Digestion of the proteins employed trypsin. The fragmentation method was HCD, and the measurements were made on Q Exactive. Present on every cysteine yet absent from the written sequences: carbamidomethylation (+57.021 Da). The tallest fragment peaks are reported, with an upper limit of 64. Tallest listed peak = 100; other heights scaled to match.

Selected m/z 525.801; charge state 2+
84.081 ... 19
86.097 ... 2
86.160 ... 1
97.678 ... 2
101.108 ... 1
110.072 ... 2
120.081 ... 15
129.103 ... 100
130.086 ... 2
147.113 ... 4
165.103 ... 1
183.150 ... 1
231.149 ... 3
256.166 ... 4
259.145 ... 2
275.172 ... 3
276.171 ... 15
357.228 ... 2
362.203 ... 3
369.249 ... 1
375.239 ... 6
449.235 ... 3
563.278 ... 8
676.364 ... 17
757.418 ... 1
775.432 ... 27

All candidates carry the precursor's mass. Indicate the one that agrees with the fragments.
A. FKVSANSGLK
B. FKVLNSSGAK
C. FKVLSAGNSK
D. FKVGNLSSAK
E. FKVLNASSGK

Choice B, FKVLNSSGAK.

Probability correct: 0.99
Fragment ions:
- imm. K-NH3, 84.081
- imm. L/I, 86.097
- imm. K, 101.108
- imm. F, 120.081
- y1-H2O, 129.103
- y1-NH3, 130.086
- y1, 147.113
- b2-NH3, 259.145
- y3, 275.172
- b2, 276.171
- b3-H2O, 357.228
- y4, 362.203
- b3, 375.239
- y5, 449.235
- y6, 563.278
- y7, 676.364
- y8-H2O, 757.418
- y8, 775.432